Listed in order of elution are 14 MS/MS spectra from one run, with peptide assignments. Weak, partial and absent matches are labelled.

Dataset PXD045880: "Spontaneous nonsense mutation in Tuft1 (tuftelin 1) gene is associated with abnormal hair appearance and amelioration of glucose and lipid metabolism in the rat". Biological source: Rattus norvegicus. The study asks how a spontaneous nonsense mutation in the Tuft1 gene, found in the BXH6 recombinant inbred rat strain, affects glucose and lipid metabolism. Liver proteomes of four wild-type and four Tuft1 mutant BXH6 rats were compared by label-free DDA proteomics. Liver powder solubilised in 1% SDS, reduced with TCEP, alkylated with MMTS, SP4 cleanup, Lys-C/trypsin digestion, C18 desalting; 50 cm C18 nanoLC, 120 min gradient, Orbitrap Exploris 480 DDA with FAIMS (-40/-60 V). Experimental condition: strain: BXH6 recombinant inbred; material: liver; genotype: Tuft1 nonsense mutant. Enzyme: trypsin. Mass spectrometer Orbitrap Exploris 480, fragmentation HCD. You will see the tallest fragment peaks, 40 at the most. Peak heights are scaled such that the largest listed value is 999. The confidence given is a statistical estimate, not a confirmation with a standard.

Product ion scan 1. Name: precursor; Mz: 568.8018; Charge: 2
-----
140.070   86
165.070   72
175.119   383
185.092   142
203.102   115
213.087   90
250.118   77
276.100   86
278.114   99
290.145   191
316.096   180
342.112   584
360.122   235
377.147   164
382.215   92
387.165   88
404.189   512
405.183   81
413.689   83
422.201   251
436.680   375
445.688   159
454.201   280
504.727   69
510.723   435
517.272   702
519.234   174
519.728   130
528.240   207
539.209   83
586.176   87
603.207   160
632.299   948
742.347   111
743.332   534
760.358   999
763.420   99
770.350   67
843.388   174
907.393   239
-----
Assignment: LMEPHKPER, 90%
Matched intensity: 6%
Identified fragments: 175.119 (y1), 382.215 (y6²⁺), 763.420 (y6)
Further peaks fit a co-eluting peptide: ETM[Oxidation]QDLNDR/2 at m/z 569.25, with 290.145 (y2), 404.189 (y3), 517.272 (y4), 632.299 (y5), 760.358 (y6), 907.393 (y7)

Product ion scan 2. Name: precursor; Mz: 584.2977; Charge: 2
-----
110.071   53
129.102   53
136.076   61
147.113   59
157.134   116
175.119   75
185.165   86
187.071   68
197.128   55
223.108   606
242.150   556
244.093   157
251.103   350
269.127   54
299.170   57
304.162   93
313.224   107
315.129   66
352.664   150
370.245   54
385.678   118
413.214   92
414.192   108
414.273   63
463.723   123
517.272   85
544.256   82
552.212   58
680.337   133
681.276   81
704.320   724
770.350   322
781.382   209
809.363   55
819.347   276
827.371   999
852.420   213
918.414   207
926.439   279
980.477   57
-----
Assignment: AGLVGPEMHEK, 99%
Matched intensity: 40%
Identified fragments: 110.071 (imm. H), 129.102 (y1-H2O), 147.113 (y1), 242.150 (b3), 385.678 (y6²⁺), 413.214 (y3), 414.192 (y7²⁺), 463.723 (y8²⁺), 544.256 (y4), 770.350 (y6), 809.363 (y7-H2O), 827.371 (y7), 926.439 (y8)
Further peaks fit a co-eluting peptide: ADGAATYVENR/2 at m/z 583.78, with 175.119 (y1), 187.071 (b2), 244.093 (b3), 315.129 (b4), 517.272 (y4), 680.337 (y5), 781.382 (y6), 852.420 (y7), 980.477 (y9)

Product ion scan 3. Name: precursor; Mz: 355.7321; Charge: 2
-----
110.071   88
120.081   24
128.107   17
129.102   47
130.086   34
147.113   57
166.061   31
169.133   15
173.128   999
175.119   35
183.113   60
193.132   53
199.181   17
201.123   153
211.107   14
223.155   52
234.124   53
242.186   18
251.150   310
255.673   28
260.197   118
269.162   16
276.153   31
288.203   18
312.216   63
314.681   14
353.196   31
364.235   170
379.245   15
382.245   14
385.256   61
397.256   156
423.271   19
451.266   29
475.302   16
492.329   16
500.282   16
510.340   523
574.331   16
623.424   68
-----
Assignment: KPGPALK, 80%
Identified fragments: 129.102 (y1-H2O), 130.086 (y1-NH3), 147.113 (y1), 242.186 (y2-H2O), 260.197 (y2), 423.271 (a5), 451.266 (b5)

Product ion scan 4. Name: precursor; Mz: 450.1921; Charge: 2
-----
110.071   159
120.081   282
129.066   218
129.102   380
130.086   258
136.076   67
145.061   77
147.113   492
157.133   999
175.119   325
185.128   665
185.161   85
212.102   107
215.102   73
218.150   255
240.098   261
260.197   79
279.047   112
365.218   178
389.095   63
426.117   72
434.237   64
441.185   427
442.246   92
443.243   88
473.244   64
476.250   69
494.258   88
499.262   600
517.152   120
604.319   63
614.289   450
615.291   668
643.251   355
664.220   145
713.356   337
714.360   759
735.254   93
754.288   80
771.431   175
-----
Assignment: QQC[Methylthio]EFAK, 99%
Matched intensity: 36%
Identified fragments: 120.081 (imm. F), 129.102 (y1-H2O), 130.086 (y1-NH3), 147.113 (y1), 218.150 (y2), 240.098 (b2-NH3), 365.218 (y3), 389.095 (b3-NH3), 426.117 (C[Methylthio]EF internal), 441.185 (precursor-H2O²⁺), 476.250 (y4-H2O), 494.258 (y4), 517.152 (b4-H2O), 643.251 (y5), 664.220 (b5-H2O), 735.254 (b6-H2O), 754.288 (y6-NH3)

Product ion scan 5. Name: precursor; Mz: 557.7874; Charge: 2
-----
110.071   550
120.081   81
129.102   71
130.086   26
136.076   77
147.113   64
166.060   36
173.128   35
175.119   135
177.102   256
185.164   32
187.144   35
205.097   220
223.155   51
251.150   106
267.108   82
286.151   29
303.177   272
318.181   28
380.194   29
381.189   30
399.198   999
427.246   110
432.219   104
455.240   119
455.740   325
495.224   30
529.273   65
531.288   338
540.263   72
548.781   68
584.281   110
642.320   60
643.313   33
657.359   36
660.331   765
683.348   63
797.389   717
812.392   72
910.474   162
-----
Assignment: GFLHEVEQR, 99%
Matched intensity: 91%
Identified fragments: 110.071 (imm. H), 120.081 (imm. F), 175.119 (y1), 177.102 (a2), 205.097 (b2), 223.155 (LH-CO internal), 251.150 (LH internal), 267.108 (HE internal), 286.151 (y2-NH3), 303.177 (y2), 318.181 (b3), 380.194 (LHE internal), 399.198 (y6²⁺), 427.246 (a4), 432.219 (y3), 455.240 (b4), 455.740 (y7²⁺), 529.273 (y8²⁺), 531.288 (y4), 548.781 (precursor-H2O²⁺), 584.281 (b5), 642.320 (y5-H2O), 660.331 (y5), 683.348 (b6), 797.389 (y6), 812.392 (b7), 910.474 (y7)

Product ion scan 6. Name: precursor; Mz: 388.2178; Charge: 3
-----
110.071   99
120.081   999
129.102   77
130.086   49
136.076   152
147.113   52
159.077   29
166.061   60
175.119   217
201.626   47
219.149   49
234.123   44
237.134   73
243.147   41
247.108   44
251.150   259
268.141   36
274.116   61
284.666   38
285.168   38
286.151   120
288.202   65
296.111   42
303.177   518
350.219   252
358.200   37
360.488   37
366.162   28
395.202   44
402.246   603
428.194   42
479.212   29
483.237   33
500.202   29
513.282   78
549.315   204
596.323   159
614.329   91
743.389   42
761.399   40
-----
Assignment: IHVYTFVQR, 99%
Matched intensity: 81%
Identified fragments: 110.071 (imm. H), 120.081 (imm. F), 136.076 (imm. Y), 175.119 (y1), 201.626 (y3²⁺), 237.134 (HV internal), 251.150 (b2), 285.168 (y2-H2O), 286.151 (y2-NH3), 303.177 (y2), 350.219 (b3), 402.246 (y3), 513.282 (b4), 549.315 (y4), 596.323 (b5-H2O), 614.329 (b5), 743.389 (b6-H2O), 761.399 (b6)

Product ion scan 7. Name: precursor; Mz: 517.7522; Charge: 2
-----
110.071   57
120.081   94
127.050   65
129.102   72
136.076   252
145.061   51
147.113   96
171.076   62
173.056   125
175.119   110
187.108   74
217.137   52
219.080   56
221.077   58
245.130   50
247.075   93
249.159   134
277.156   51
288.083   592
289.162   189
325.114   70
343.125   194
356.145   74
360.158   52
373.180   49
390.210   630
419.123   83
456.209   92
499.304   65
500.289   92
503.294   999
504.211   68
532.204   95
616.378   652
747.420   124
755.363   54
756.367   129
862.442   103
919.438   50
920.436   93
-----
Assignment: GDDMLITGGR, 99%
Matched intensity: 68%
Identified fragments: 145.061 (a2), 173.056 (b2), 175.119 (y1), 217.137 (ML-CO internal), 219.080 (DM-CO internal), 245.130 (ML internal), 247.075 (DM internal), 288.083 (b3), 289.162 (y3), 360.158 (DML internal), 373.180 (y4-NH3), 390.210 (y4), 419.123 (b4), 503.294 (y5), 504.211 (a5), 532.204 (b5), 616.378 (y6), 747.420 (y7), 862.442 (y8)

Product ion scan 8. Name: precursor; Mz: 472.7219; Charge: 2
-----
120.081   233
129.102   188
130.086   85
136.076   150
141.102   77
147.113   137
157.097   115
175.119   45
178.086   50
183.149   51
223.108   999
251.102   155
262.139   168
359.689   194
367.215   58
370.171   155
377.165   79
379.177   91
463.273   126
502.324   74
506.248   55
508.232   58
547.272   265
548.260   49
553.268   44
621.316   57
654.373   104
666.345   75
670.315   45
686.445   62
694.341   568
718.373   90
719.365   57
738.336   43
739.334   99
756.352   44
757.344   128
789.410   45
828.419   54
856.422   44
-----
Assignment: SYFGLDDK, 99%
Matched intensity: 58%
Identified fragments: 120.081 (imm. F), 129.102 (y1-H2O), 130.086 (y1-NH3), 136.076 (imm. Y), 147.113 (y1), 223.108 (a2), 251.102 (b2), 262.139 (y2), 377.165 (y3), 547.272 (y5), 694.341 (y6)

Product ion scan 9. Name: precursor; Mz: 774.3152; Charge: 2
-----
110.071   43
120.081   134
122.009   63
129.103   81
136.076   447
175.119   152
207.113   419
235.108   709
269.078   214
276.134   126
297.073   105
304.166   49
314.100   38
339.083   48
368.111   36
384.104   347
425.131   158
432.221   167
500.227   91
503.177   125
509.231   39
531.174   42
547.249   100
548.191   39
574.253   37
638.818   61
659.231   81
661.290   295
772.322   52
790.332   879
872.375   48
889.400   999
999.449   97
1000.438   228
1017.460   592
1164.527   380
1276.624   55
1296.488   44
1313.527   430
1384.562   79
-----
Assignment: YAC[Methylthio]FQVENDQER, 99%
Matched intensity: 94%
Identified fragments: 120.081 (imm. F), 136.076 (imm. Y), 175.119 (y1), 207.113 (a2), 235.108 (b2), 269.078 (C[Methylthio]F-CO internal), 276.134 (FQ internal), 297.073 (C[Methylthio]F internal), 368.111 (AC[Methylthio]F internal), 384.104 (b3), 425.131 (C[Methylthio]FQ internal), 432.221 (y3), 500.227 (y8-H2O²⁺), 503.177 (a4), 509.231 (y8²⁺), 531.174 (b4), 547.249 (y4), 574.253 (y9-NH3²⁺), 659.231 (b5), 661.290 (y5), 772.322 (y6-H2O), 790.332 (y6), 872.375 (y7-NH3), 889.400 (y7), 999.449 (y8-H2O), 1000.438 (y8-NH3), 1017.460 (y8), 1164.527 (y9), 1296.488 (y10-NH3), 1313.527 (y10), 1384.562 (y11)

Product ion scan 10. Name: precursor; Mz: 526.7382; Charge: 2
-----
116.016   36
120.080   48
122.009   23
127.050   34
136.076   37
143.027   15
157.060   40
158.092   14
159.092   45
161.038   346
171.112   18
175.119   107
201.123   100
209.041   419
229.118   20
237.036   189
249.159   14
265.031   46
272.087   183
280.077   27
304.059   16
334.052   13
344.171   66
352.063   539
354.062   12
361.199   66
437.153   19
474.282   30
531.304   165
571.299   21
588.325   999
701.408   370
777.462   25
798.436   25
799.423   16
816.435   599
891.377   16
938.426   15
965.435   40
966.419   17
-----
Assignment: SC[Methylthio]DLGGLWR, 99%
Matched intensity: 80%
Identified fragments: 158.092 (y1-NH3), 159.092 (imm. W), 171.112 (LG internal), 175.119 (y1), 201.123 (DL-CO internal), 209.041 (a2), 229.118 (DL internal), 237.036 (b2), 265.031 (C[Methylthio]D internal), 334.052 (b3-H2O), 344.171 (y2-NH3), 352.063 (b3), 361.199 (y2), 474.282 (y3), 531.304 (y4), 571.299 (y5-NH3), 588.325 (y5), 701.408 (y6), 816.435 (y7), 965.435 (y8)

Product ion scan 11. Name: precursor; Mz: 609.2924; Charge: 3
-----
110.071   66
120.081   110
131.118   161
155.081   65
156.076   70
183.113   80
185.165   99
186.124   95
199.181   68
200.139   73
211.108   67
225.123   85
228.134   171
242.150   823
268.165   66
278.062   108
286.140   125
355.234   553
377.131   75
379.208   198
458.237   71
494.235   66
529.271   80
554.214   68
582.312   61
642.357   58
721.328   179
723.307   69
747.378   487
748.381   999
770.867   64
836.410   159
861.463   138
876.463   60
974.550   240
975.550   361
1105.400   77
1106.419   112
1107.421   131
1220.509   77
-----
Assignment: GDLVC[Methylthio]EVDLGHLAPEGR, 90%
Matched intensity: 10%
Identified fragments: 110.071 (imm. H), 286.140 (b3), 458.237 (y4), 529.271 (y5), 582.312 (y11²⁺), 642.357 (y6), 721.328 (y13²⁺), 770.867 (y14²⁺)

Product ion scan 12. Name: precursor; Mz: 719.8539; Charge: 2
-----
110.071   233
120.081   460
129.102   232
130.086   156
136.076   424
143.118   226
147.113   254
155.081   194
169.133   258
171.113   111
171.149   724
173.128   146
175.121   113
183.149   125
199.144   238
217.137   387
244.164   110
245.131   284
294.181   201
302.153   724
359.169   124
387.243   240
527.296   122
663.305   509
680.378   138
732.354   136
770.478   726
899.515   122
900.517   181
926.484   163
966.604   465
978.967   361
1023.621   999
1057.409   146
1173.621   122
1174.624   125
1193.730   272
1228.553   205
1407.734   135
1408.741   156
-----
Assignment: LPGC[Methylthio]NEVGMVVFK, 90%
Matched intensity: 21%
Identified fragments: 120.081 (imm. F), 129.102 (y1-H2O), 130.086 (y1-NH3), 147.113 (y1), 183.149 (a2), 294.181 (y2), 663.305 (y12²⁺), 680.378 (y6), 1228.553 (y11)

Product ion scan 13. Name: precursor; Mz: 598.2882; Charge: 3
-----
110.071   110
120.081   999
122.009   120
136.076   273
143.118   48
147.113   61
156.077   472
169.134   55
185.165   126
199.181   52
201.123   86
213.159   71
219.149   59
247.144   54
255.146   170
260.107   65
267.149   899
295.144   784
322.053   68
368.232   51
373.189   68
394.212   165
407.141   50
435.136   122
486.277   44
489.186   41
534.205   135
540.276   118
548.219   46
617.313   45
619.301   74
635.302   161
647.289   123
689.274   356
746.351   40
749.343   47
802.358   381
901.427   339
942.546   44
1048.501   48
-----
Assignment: EVC[Methylthio]PVLDQFLC[Methylthio]HVAK, 45%
Identified fragments: 110.071 (imm. H), 120.081 (imm. F), 147.113 (y1), 201.123 (a2), 802.358 (b7)

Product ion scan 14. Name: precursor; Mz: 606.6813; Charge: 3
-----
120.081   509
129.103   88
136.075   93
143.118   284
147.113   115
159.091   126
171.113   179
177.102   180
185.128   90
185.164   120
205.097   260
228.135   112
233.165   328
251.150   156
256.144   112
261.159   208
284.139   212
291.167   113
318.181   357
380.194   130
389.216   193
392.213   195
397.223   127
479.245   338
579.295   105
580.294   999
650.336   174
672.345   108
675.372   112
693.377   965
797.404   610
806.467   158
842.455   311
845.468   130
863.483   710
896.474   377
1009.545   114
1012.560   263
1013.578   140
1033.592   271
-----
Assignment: FLQPWLGLGLLTSTGSK, 99%
Matched intensity: 71%
Identified fragments: 120.081 (imm. F), 129.103 (y1-H2O), 143.118 (LG-CO internal), 147.113 (y1), 159.091 (imm. W), 171.113 (LG internal), 228.135 (GLG internal), 233.165 (a2), 256.144 (PW-CO internal), 261.159 (b2), 284.139 (PW internal), 291.167 (y3), 389.216 (b3), 392.213 (y4), 397.223 (PWL internal), 479.245 (y5), 580.294 (y6), 672.345 (b5), 675.372 (y7-H2O), 693.377 (y7), 806.467 (y8), 842.455 (b7), 845.468 (y9-H2O), 863.483 (y9), 1012.560 (b9), 1033.592 (y11)
Further peaks fit a co-eluting peptide: GFLVFAGC[Methylthio]LLK/2 at m/z 607.33, with 205.097 (b2), 318.181 (b3), 579.295 (y5), 650.336 (y6), 797.404 (y7), 896.474 (y8)